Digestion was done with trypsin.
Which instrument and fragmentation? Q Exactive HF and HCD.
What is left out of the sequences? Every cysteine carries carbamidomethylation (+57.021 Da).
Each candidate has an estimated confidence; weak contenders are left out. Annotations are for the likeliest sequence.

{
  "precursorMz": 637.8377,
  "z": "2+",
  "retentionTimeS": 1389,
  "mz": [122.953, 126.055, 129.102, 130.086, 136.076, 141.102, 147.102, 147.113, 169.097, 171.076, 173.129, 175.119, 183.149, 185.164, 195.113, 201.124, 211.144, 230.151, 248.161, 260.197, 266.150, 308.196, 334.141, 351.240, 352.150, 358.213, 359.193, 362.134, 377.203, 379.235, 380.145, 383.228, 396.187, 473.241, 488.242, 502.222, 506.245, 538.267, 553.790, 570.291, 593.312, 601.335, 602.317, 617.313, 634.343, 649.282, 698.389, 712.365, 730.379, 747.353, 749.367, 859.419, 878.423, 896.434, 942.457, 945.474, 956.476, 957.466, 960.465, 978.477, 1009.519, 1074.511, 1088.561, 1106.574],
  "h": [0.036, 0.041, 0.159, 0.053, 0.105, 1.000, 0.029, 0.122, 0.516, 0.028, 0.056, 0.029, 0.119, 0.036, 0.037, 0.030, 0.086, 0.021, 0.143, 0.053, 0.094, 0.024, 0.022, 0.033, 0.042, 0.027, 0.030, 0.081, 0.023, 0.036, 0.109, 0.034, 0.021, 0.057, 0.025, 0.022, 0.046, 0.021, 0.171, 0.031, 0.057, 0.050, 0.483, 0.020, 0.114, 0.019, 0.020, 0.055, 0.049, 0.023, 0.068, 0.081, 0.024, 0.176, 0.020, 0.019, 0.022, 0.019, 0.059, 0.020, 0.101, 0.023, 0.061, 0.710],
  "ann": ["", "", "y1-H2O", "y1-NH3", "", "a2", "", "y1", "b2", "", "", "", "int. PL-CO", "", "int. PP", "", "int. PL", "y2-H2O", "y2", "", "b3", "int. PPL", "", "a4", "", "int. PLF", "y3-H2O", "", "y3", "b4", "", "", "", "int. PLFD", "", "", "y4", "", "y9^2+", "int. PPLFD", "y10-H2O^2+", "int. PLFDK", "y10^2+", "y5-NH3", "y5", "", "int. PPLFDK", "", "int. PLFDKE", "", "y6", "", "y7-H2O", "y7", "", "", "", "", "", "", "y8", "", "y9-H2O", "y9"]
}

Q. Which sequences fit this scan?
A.
#1 APPLFDKEETK 99%

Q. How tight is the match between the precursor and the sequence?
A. The error is +4.3 ppm relative to the theoretical m/z of 637.8350.